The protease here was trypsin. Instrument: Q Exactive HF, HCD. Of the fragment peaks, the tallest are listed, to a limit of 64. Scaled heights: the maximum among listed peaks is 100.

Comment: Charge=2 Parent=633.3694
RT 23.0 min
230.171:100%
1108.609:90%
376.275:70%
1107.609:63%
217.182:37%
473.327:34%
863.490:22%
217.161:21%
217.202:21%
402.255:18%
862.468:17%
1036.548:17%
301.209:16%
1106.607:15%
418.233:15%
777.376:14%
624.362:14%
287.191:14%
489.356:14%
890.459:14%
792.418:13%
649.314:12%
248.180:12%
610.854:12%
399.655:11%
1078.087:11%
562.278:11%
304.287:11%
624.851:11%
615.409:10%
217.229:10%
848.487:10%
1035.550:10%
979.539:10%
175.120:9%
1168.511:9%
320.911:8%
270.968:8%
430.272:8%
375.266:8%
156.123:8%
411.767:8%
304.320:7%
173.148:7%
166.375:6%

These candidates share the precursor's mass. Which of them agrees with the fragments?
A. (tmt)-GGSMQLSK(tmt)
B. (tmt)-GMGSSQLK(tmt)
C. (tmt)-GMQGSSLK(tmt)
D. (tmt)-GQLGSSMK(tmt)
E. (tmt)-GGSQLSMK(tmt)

B = (tmt)-GMGSSQLK(tmt). Matching the b and y ions to the spectrum gives 5 for A, 10 for B, 8 for C, 4 for D and 4 for E.

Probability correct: 98%
Ion assignments: 376.275 y1; 489.356 y2; 848.487 y6; 979.539 y7; 287.191 b1; 418.233 b2; 562.278 b4; 649.314 b5; 777.376 b6; 890.459 b7; 862.468 a7; 624.362 parent-H2O++; 624.851 parent-NH3++; 230.171 cleaved tag